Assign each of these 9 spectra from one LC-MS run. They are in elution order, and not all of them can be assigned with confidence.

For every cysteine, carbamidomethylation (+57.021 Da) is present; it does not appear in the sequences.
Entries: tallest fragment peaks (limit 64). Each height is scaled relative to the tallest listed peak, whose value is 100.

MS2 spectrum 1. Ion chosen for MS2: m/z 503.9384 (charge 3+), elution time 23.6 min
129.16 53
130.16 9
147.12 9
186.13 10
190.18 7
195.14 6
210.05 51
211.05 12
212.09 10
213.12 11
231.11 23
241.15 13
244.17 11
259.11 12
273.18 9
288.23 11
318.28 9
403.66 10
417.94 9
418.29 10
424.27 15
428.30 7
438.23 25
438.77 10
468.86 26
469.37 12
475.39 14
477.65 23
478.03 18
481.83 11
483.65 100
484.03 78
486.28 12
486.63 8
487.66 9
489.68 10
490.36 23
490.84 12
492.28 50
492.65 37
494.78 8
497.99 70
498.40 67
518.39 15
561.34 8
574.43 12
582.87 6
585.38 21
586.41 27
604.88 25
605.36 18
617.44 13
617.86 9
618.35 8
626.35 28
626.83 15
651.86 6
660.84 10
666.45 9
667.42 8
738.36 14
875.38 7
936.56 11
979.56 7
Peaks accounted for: -
Proposed peptide: none found

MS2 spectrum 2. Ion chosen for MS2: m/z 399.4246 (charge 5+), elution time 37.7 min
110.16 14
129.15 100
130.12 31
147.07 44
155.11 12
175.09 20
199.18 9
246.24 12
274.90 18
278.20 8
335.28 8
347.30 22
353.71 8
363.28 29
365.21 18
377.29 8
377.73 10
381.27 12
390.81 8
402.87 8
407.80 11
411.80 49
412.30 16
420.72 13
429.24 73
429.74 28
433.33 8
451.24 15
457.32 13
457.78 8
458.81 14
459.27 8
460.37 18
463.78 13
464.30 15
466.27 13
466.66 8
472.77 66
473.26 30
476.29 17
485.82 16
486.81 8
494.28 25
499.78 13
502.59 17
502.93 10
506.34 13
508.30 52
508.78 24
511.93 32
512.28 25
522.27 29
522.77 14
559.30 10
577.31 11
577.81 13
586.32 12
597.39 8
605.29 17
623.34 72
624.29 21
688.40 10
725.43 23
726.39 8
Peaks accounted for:
y1 +K	147.07
y2 +V	246.24
y3 +T	347.30
y4 +L	460.37
y5 +H	597.39
y7 +GA	725.43
y8²⁺ +P	411.80
b4	457.32
b8²⁺	472.77
b9²⁺ +V	522.27
b10²⁺ +K	586.32
b14³⁺	511.93
y1-H2O	129.15
imm(H)	110.16
y7 13C	726.39
Proposed peptide: [Carbamyl]-RAVSREDSVKPGAHLTVK - strong, 85%
Mods: carbamylation on the N-terminus | Share of listed intensity explained: 34% | From protein: Heterogeneous nuclear ribonucleoprotein A3 (HNRNPA3, P51991) | Location: 109-126

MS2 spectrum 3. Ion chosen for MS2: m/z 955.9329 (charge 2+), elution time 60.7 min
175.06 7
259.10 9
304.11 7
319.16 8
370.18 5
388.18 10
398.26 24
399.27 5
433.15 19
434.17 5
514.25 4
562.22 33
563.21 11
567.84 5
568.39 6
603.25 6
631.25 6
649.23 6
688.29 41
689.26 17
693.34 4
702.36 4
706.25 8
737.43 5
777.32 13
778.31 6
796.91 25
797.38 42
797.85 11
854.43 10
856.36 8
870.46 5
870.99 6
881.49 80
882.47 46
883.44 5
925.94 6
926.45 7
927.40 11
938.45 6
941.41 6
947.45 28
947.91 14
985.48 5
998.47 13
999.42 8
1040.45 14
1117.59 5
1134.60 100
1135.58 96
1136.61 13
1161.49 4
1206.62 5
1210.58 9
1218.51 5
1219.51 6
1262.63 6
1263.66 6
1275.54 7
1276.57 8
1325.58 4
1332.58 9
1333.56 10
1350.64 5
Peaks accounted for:
y4	398.26
y10	881.49
y13 +PGV	1134.60
y13²⁺	567.84
y14²⁺ +A	603.25
y15 +G	1262.63
b1 +[Carbamyl]-M	175.06
b2 +E	304.11
b3 +E	433.15
b4 +E	562.22
b5 +S	649.23
b6 +G	706.25
b7 +A	777.32
y13-NH3	1117.59
b5-H2O	631.25
b6-H2O	688.29
b8-H2O	856.36
precursor-NH3²⁺	947.91
y4 13C	399.27
b3 13C	434.17
b4 13C	563.21
b6-H2O 13C	689.26
b7 13C	778.31
y10 13C	882.47
Proposed peptide: [Carbamyl]-MEEESGAPGVPSGNGAPGPK - weak, 40%

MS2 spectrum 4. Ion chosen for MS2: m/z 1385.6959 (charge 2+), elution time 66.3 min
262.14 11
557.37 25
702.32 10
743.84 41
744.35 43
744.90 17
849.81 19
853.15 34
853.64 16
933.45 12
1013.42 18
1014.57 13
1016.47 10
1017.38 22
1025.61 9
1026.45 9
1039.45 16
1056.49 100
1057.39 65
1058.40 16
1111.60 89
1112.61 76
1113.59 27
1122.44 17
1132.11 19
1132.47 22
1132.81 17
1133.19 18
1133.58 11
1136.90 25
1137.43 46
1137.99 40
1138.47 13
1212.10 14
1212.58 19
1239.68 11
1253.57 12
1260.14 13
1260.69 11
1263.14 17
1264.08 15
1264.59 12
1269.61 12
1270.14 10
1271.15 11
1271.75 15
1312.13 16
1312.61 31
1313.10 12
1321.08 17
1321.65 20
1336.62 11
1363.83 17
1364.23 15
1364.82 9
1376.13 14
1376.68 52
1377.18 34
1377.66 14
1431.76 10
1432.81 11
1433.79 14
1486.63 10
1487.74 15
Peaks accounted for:
y5	557.37
y11	1111.60
y12 +K	1239.68
y14 +GH	1433.79
b6	702.32
b12	1336.62
b25²⁺	1312.61
b10-H2O	1056.49
precursor-H2O²⁺	1376.13
b10-H2O 13C	1057.39
y11 13C	1112.61
Proposed peptide: RSEAEEAITSFN[Deamidated]GHKPPGSSEPITVK with an M+1 precursor - moderate, 75%

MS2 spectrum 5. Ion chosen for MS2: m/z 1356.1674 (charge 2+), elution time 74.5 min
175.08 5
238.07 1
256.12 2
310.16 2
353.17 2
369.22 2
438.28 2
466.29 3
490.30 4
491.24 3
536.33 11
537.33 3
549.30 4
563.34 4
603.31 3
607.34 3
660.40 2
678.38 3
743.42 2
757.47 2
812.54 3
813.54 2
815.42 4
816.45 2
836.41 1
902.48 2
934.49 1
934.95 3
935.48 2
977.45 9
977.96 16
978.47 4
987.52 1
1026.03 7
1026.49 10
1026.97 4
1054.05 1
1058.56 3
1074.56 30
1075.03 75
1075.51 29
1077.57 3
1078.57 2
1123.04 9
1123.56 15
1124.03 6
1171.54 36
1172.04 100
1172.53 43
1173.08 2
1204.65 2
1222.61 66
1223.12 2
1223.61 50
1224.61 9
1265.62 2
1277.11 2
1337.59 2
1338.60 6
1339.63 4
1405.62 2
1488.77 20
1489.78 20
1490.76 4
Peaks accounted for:
y2 +YK	310.16
y4 +PE	536.33
y5 +A	607.34
y6 +A	678.38
y20²⁺	977.45
y21²⁺ +P	1026.03
y22²⁺ +P	1074.56
y23²⁺ +P	1123.04
y24²⁺ +P	1172.04
b5	466.29
b6 +P	563.34
y4 13C	537.33
Proposed peptide: ASPLPPPPPPPGAEPACPGSSAAAPEYK with an M+1 precursor - strong, 90%
Mods: only the fixed ones | Share of listed intensity explained: 27% | From protein: Putative RNA-binding protein 15B (RBM15B, Q8NDT2) | Location: 112-139

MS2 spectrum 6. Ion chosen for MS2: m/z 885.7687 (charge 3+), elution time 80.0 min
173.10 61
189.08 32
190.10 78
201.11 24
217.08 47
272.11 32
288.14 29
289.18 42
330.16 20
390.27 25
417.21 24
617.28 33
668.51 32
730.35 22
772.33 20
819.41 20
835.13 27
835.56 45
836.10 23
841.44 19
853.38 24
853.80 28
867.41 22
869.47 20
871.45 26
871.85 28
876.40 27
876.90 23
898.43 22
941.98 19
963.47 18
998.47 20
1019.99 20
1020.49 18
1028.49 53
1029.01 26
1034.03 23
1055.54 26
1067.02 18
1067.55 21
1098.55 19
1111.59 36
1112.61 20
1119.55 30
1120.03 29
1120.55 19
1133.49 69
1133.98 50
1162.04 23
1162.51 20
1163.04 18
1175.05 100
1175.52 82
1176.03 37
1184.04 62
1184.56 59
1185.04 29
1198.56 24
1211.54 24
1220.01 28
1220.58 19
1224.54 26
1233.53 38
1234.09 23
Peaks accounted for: -
Proposed peptide: unassigned

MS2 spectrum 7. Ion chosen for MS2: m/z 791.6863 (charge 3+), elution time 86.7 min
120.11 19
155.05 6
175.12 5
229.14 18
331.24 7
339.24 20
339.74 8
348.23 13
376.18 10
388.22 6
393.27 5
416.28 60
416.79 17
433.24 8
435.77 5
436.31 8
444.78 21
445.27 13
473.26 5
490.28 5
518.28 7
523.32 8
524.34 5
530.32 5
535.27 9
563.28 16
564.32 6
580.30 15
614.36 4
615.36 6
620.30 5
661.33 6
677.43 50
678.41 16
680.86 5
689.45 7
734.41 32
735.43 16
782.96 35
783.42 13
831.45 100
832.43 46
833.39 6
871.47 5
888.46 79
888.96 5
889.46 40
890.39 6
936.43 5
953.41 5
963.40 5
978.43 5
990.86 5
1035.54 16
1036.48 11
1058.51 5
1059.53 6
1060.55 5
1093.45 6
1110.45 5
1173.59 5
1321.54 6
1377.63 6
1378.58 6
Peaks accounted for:
y1 +R	175.12
y3 +NF	436.31
y4 +S	523.32
y6 +PG	677.43
y6²⁺	339.24
y7 +G	734.41
y8 +P	831.45
y9 +G	888.46
y9²⁺	444.78
y10 +F	1035.54
y15	1377.63
y15²⁺	689.45
b3 +GGN	229.14
b4 +F	376.18
b5 +G	433.24
b12	1110.45
y9-NH3	871.47
b7-NH3	620.30
b10-H2O	978.43
b12-NH3	1093.45
b15-NH3	1321.54
a4	348.23
y8²⁺ or b5-NH3	416.28
b6-NH3 or y5-NH3	563.28
y5 or b6	580.30
imm(F)	120.11
y6 13C	678.41
y7 13C	735.43
y8 13C	832.43
y15 13C	1378.58
Proposed peptide: GGNFGFGDSR[Deamidated]GGGGNFGPGPGSNFR - very strong, 99%
Mods: citrullination on R10 | Share of listed intensity explained: 69% | From protein: Heterogeneous nuclear ribonucleoproteins A2/B1 (HNRNPA2B1, P22626) | Location: 204-228

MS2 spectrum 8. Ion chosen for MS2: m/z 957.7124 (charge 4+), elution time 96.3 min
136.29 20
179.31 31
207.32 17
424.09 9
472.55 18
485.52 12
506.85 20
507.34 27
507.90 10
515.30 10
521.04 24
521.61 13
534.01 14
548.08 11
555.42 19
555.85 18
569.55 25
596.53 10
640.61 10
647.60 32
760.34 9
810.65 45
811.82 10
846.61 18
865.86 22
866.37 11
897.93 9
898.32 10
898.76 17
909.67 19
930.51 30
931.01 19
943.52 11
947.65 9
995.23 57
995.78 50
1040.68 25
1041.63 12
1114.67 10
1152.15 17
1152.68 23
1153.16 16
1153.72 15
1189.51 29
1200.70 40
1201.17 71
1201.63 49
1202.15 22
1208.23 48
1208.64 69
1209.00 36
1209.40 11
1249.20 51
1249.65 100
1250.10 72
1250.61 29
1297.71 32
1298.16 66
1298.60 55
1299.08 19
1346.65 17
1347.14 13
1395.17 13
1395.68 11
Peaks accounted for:
y6	647.60
y7 +Y	810.65
y8 +V	909.67
y21²⁺	1152.15
y22²⁺ +P	1200.70
y23²⁺ +P	1249.20
y24²⁺ +P	1297.71
y24³⁺	865.86
y25²⁺ +P	1346.65
y28³⁺ +PPP	995.23
y34³⁺	1208.23
b1 +[Carbamyl]-Y	207.32
b7	846.61
b7²⁺	424.09
b8 +P	943.52
b8²⁺	472.55
b10²⁺ +PP	569.55
a1	179.31
b9²⁺ or y9²⁺	521.04
y26³⁺ or b26³⁺	930.51
y9 or b9	1040.68
imm(Y)	136.29
y7 13C	811.82
Proposed peptide: [Carbamyl]-YGPQYGHPPPPPPPPEYGPHADSPVLMVYGLDQSK - very weak, 35%

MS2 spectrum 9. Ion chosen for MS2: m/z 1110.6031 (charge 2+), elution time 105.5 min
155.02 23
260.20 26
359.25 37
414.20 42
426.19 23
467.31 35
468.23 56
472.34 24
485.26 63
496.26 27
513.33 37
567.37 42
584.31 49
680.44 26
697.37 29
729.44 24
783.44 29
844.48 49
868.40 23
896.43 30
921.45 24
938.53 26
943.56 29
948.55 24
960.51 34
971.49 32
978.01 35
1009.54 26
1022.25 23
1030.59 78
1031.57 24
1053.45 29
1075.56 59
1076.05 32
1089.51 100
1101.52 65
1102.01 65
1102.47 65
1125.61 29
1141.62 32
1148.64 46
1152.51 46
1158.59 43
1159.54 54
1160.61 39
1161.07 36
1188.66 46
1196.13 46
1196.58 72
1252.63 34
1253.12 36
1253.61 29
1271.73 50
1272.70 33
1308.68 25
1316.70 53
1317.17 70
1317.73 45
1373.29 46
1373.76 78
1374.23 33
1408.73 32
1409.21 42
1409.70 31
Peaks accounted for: -
Proposed peptide: none found

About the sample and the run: In terms of species, the sample is from Homo sapiens. Digestion was done with trypsin. How were the spectra acquired? On Orbitrap Fusion Lumos, using HCD. Fragments were measured at unit resolution, so match them within 0.5 m/z.